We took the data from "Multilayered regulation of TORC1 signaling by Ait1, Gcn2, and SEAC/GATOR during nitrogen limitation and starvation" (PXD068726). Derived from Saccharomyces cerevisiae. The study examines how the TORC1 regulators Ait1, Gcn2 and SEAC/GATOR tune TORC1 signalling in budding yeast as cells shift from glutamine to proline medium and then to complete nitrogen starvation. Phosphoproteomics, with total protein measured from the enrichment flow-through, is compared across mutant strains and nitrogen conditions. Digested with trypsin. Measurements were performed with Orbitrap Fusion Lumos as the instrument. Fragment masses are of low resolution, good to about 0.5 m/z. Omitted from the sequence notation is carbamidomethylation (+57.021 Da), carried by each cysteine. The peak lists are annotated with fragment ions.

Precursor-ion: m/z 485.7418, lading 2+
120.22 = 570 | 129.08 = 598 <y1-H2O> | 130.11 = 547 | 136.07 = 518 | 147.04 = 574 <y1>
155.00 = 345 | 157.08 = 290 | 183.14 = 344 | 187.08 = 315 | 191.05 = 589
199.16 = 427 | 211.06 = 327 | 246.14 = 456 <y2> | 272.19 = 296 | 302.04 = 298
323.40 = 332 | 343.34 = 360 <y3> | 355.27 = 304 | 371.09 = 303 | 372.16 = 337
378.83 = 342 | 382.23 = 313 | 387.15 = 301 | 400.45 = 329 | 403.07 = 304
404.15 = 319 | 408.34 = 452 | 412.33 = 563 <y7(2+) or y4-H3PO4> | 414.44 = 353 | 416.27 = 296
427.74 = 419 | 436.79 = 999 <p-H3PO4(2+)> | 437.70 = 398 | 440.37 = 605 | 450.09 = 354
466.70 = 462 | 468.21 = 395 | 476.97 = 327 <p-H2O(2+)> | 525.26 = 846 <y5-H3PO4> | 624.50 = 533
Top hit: M[Oxidation]TVIS[Phospho]PVK, fairly high; or M[Oxidation]T[Phospho]VISPVK, very low
PTMs: oxidation on M1 and phosphorylation on S5 | Elemental formula: C39H72N9O15PS | Monoisotopic mass: 969.4606 Da | Precursor error: +8.7 ppm | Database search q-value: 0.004 | Protein: Protein STB1 (STB1, P42845) | Position in protein: 85-92 | Protein's organism: Saccharomyces cerevisiae | Measured neutral mass: 969.469 Da | Residues the ladder does not order: M1-S5